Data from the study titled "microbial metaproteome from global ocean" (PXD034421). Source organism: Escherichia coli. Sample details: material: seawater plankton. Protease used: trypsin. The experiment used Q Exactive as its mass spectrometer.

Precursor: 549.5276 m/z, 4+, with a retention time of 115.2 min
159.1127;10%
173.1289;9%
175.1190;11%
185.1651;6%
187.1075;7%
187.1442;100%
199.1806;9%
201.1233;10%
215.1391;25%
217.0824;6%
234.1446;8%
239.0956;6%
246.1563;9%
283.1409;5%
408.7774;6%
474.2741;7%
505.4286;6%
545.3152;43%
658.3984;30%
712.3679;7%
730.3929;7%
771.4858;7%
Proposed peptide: TLNDM(ox)RQEYEQLIAK(cam)NR (0.40)
Ions assigned: 175.1190: y(1), 187.1442: a(2), 215.1391: b(2), 474.2741: y(3), 545.3152: y(4), 658.3984: y(5), 771.4858: y(6)